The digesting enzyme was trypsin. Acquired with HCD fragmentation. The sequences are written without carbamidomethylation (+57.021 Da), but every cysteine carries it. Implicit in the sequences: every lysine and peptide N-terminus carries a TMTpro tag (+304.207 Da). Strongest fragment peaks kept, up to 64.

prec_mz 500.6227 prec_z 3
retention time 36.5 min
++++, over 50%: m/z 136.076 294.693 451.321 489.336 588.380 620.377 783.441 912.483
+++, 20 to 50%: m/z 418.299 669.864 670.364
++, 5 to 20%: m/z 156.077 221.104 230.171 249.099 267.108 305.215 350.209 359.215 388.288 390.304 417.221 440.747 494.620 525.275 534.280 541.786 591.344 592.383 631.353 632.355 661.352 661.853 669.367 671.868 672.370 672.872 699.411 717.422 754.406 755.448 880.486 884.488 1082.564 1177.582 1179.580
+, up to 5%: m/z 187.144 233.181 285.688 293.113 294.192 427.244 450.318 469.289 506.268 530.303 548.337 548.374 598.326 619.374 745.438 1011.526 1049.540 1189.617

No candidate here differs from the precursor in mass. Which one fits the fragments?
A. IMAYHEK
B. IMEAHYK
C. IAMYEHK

IAMYEHK, listed as C. The number of matched b and y ions is 12 for A, 6 for B and 18 for C.

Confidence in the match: 99%
Identified fragments: Imm-Y at 136.076; int(EH-H2O) at 249.099; int(EH) at 267.108; int(YE) at 293.113; y2^2 at 294.693; tag ion at 305.215; y3-H2O^2 at 350.209; y3^2 at 359.215; a1 at 390.304; b1 at 418.299; y4^2 at 440.747; y1 at 451.321; b2 at 489.336; p-H2O^3 at 494.620; y5^2 at 506.268; b6^2 at 525.275; y6^2 at 541.786; y2 at 588.380; a3 at 592.383; b3 at 620.377; y3-H2O at 699.411; y3 at 717.422; a4 at 755.448; b4 at 783.441; y4 at 880.486; a5 at 884.488; b5 at 912.483; y5 at 1011.526; b6 at 1049.540; y6 at 1082.564